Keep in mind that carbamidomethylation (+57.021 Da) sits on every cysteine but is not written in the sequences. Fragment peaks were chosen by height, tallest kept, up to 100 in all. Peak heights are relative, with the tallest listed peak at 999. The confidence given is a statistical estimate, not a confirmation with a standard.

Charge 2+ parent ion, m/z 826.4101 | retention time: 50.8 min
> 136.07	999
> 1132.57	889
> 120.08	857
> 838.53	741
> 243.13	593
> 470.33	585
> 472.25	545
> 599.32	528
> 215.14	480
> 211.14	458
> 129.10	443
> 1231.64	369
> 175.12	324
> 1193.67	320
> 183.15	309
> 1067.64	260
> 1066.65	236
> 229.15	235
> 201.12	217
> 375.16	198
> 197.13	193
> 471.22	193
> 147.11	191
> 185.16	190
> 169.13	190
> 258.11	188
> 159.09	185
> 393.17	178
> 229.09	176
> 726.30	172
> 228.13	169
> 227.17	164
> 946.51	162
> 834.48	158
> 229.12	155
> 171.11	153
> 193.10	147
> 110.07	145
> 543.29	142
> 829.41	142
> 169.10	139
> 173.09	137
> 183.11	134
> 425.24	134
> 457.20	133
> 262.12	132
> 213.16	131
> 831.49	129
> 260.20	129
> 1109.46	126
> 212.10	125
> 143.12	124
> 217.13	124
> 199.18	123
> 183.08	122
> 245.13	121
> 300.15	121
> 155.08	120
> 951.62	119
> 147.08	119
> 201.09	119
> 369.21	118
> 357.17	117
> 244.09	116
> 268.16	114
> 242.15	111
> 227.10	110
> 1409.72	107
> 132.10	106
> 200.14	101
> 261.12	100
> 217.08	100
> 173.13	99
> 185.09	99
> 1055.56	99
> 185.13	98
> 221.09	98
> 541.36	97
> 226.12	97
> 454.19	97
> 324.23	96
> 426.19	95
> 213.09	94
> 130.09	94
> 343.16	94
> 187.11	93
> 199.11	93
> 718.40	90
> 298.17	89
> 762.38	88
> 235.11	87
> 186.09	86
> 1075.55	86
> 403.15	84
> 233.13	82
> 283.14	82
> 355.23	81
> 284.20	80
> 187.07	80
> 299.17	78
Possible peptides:
1. EAGYVGEDIESILTR 50%
2. EAGYVGEDIESLLTR 50%
Mass alone cannot separate the I and L versions.
Identified fragments (first sequence): 175.12 [y1], 718.40 [y6], 831.49 [y7], 946.51 [y8], 1075.55 [y9], 1132.57 [y10], 1231.64 [y11], 201.09 [b2], 258.11 [b3], 183.08 [b2-H2O], 403.15 [b4-H2O], 173.09 [a2], 136.07 [immonium Y]

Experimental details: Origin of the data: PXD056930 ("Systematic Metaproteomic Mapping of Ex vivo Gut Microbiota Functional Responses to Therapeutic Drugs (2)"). The sample: organism: human gut metagenome; material: feces (ex vivo cultured gut microbiota). The proteins had been digested by trypsin. MS/MS on Orbitrap Exploris 480, fragmentation by HCD.